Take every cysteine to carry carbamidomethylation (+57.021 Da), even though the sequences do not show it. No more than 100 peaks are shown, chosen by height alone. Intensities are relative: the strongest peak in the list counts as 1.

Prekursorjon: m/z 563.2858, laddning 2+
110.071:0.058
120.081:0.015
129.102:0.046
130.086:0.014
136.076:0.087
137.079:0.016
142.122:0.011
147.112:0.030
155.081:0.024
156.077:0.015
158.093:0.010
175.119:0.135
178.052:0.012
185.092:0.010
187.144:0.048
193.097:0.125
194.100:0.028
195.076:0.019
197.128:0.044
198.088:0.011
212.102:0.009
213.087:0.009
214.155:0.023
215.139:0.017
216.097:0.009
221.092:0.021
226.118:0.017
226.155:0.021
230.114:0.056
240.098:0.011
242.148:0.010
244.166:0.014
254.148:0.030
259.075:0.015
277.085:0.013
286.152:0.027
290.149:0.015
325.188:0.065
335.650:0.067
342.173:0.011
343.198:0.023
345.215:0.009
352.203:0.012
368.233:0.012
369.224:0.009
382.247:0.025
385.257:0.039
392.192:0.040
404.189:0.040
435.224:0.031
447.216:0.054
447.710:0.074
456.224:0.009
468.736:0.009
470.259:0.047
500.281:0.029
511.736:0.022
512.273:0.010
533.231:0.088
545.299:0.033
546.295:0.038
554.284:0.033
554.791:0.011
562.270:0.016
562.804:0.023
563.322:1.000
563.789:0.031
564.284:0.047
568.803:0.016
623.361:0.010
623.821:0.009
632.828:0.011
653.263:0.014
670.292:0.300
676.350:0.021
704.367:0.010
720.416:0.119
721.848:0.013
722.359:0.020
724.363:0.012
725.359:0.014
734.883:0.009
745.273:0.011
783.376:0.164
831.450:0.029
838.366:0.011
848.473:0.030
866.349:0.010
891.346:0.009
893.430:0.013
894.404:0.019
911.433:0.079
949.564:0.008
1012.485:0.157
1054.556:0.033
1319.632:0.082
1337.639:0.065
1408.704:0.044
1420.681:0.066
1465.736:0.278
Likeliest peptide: ITQIHENDR
Estimated confidence: firm, 99%
Chemical formula: C46H76N16O17
Calculated mass: 1124.5574 Da
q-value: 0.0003
From protein: Shugoshin 2A (Sgo2a, Q7TSY8)
Position in protein: 799-807
Residues the ladder does not order: none
Identified fragments: 175.119 y1+ | 290.149 y2+ | 404.189 y3+ | 533.231 y4+ | 670.292 y5+ | 335.650 y5++ | 783.376 y6+ | 392.192 y6++ | 911.433 y7+ | 456.224 y7++ | 1012.485 y8+ | 215.139 b2+ | 343.198 b3+ | 158.093 y1-NH3+ | 653.263 y5-NH3+ | 893.430 y7-H2O+ | 894.404 y7-NH3+ | 447.216 y7-H2O++ | 447.710 y7-NH3++ | 197.128 b2-H2O+ | 325.188 b3-H2O+ | 704.367 b6-H2O+ | 187.144 a2+ | 554.284 p-H2O++ | 212.102 TQ-H2O internal | 230.114 TQ internal | 110.071 imm H

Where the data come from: Sample origin: Mus musculus. Sample details: strain: EGFP-SSC cell line; material: spermatogonial stem cell lysate; treatment: H3S10ph peptide bait; time: 48 h differentiation co-culture; extract: biotin-streptavidin peptide pull-down, on-bead digest. Proteins were subjected to digestion with trypsin. The instrument in this experiment was Orbitrap Fusion Lumos. Peaks come from MaxQuant's processed lists, in which most multiply charged fragments are given as 1+.